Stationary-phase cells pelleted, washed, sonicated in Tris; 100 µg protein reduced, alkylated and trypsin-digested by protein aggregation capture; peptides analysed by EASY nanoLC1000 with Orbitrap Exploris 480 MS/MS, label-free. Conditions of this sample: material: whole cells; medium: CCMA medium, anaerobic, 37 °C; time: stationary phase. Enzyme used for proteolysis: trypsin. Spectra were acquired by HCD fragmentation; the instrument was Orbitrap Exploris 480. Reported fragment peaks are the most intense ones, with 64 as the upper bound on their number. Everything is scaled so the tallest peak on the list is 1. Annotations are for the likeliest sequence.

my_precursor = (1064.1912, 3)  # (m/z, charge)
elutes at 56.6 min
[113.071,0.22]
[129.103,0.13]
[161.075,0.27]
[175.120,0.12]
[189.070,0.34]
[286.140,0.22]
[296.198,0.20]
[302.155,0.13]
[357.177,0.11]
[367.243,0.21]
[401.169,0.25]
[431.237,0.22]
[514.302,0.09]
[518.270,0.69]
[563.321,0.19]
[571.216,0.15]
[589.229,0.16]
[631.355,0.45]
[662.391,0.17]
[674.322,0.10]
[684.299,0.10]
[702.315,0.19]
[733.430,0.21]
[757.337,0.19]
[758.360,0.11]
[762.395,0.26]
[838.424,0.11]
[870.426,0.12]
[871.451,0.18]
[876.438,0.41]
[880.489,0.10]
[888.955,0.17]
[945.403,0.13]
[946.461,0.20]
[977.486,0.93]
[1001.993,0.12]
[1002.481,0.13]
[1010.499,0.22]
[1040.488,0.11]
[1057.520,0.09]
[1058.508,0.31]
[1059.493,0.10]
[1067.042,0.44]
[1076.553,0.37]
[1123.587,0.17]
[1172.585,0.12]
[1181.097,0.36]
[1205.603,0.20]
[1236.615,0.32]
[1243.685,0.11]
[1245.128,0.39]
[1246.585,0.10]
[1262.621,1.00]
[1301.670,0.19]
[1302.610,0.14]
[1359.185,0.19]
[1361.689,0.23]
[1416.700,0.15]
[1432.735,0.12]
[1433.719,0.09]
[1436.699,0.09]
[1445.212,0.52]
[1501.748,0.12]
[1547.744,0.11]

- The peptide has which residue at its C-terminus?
  Arginine, R.

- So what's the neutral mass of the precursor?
  With 1.00728 as the proton mass, (m/z − 1.00728) × 3 = 3189.552 Da.

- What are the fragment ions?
  y1: 175.120
y4: 431.237
y5: 518.270
y6: 631.355
y7: 762.395
y8: 876.438
y9: 977.486
y10: 1076.553
y11: 1205.603
y12: 1262.621
y13: 1361.689
y14: 1432.735
y15: 1547.744
y16^2: 838.424
y17^2: 888.955
y18^2: 946.461
y19^2: 1010.499
y20^2: 1067.042
y21^2: 1123.587
y22^2: 1181.097
y23^2: 1245.128
y24^2: 1301.670
y25^2: 1359.185
y26^2: 1416.700
y27^2: 1445.212
y28^2: 1501.748
b2: 189.070
b3: 302.155
b6: 589.229
b7: 702.315
b9: 945.403
y19-17^2: 1001.993
y22-17^2: 1172.585
y23-17^2: 1236.615
y27-17^2: 1436.699
b6-18: 571.216
b7-18: 684.299
b10-18: 1040.488
a2: 161.075
a7: 674.322
p-17^3: 1058.508
internal LGD: 286.140
internal DIQ: 357.177
internal LGDD: 401.169

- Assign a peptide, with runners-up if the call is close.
  GMLGDDIQDILQDTKDAVGEVTNMISGQAR (confident, 99%)

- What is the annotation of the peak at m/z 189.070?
  The peak at m/z 189.070 is the ion b2, which here means the first 2 residues (GM), charge 1+.

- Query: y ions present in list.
  y1, y4, y5, y6, y7, y8, y9, y10, y11, y12, y13, y14, y15, y16, y17, y18, y19, y20, y21, y22, y23, y24, y25, y26, y27 and y28.

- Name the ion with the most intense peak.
  At m/z 1262.621: y12, corresponding to the last 12 residues (GEVTNMISGQAR), charge 1+.